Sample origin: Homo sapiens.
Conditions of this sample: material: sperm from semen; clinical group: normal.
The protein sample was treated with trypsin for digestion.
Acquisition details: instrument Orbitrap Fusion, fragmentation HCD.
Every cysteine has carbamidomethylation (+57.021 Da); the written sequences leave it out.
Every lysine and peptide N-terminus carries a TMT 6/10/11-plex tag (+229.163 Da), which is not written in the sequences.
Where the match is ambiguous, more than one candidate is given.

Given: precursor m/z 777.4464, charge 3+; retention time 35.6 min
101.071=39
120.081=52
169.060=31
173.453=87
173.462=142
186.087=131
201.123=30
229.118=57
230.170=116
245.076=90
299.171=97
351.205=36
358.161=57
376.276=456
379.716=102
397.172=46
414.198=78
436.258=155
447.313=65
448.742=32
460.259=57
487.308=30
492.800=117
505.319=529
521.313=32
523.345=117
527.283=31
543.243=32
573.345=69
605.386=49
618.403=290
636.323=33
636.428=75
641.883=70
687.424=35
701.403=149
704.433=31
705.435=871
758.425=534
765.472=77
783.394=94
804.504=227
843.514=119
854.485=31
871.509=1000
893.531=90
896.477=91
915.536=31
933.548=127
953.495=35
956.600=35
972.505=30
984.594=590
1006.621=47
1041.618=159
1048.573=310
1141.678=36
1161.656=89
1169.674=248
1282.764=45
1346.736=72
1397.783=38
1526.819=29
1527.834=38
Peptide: TELQGLIGQLDEVSLEK - 0.99
Mass error: +1.2 ppm
Intensity explained: 79%
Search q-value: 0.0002
From protein: BAG family molecular chaperone regulator 5 (BAG5, Q9UL15)
Position in protein: 308-324
Observed mass: 2329.317 Da
Peak labels: 376.276: y1 | 505.319: y2 | 618.403: y3 | 705.435: y4 | 804.504: y5 | 933.548: y6 | 1048.573: y7 | 1161.656: y8 | 1346.736: y10 | 460.259: b2 | 573.345: b3 | 701.403: b4 | 758.425: b5 | 871.509: b6 | 984.594: b7 | 1041.618: b8 | 1169.674: b9 | 1282.764: b10 | 1397.783: b11 | 1526.819: b12 | 487.308: y2-18 | 687.424: y4-18 | 915.536: y6-18 | 854.485: b6-17 | 843.514: a6 | 956.600: a7 | 1141.678: a9 | 186.087: QG internal | 201.123: SL internal | 229.118: LD internal | 245.076: DE internal | 299.171: LQG internal | 358.161: LDE internal | 414.198: GQLD internal | 101.071: imm. Q | 230.170: cleaved tag | 1527.834: b12 isotope